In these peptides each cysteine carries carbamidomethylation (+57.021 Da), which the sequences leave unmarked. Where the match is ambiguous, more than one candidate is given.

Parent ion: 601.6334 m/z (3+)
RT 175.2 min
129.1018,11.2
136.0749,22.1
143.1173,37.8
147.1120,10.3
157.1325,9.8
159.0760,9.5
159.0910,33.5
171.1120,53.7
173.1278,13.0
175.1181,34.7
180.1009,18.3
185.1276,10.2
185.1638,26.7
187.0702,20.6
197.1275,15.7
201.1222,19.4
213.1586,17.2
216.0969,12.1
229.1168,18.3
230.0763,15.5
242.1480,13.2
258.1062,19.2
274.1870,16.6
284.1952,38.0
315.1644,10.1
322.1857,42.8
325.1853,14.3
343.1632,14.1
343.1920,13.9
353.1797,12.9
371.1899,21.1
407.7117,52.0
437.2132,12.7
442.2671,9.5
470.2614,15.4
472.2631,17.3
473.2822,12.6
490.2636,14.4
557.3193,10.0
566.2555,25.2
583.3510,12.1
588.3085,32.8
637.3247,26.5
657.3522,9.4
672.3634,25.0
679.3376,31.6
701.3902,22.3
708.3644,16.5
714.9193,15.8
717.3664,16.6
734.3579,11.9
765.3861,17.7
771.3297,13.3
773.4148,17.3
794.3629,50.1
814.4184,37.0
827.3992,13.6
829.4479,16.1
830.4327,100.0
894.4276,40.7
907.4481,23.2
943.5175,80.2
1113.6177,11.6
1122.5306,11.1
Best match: NDISESISQQIDAQVR
How sure: fairly high
PTMs: none; Molecular formula: C73H123N23O30; Calculated mass: 1801.8806 Da; Mass error: -1.2 ppm; Explained intensity: 12%
Labelled peaks:
ion	m/z
y(1)	175.1181
y(2)	274.1870
y(4)	473.2822
y(5)	588.3085
y(6)	701.3902
y(7)	829.4479
b(2)	230.0763
b(3)	343.1632
a(3)	315.1644
Probably co-isolated: HVGITEAGELDLEDFR/3 at m/z 600.97, with y(2) 322.1857, y(3) 437.2132, y(4) 566.2555, b(6) 637.3247, y(5) 679.3376, b(7) 708.3644, b(8) 765.3861, y(6) 794.3629, b(9) 894.4276, y(7) 907.4481

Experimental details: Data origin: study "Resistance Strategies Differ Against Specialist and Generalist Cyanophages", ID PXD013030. Digestion enzyme: trypsin. Instrument = Q Exactive; fragmentation = HCD.